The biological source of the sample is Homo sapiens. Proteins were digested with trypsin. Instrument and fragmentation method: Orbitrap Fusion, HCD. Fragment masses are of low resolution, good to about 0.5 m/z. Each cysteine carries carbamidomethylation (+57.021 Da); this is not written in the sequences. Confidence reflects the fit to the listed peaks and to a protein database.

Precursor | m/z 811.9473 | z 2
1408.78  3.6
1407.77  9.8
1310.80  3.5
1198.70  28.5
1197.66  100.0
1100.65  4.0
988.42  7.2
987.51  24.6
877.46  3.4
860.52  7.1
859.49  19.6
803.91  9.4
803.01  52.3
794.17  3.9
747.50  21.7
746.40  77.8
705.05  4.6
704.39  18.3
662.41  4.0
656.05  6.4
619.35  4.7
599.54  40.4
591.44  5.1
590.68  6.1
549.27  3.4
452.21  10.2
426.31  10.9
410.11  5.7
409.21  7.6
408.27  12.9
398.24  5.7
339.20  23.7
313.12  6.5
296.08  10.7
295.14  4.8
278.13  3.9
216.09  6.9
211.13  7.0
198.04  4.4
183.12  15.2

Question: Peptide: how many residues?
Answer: Its length is 15 residues.

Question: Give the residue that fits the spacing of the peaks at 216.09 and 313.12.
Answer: Here the gap is 97.03, a match for proline (P) with its residue mass of 97.05.

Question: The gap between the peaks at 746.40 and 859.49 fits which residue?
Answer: With a residue mass of 113.08, leucine or isoleucine (L/I) matches the gap of 113.09.

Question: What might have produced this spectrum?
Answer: QSPLPIQIPSSQATR
Est. probability: 99%

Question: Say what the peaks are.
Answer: y11 = 1197.66 | y7 = 746.40 | precursor-H2O++ = 803.01 | y11++ = 599.54 | y11 isotope = 1198.70 | y9 = 987.51 | y7 isotope = 747.50 | y8 = 859.49 | y13++ = 704.39 | b4-H2O = 408.27 | b4 = 426.31 | b3-NH3 = 296.08 | y13 = 1407.77 | y9 isotope = 988.42 | b2 = 216.09 | b3 = 313.12 | y12++ = 656.05 | a4 = 398.24 | b3-H2O = 295.14 | b6-NH3 = 619.35 | b2-H2O = 198.04 | y10 = 1100.65 | y13 isotope = 1408.78 | y12 = 1310.80 | b8 = 877.46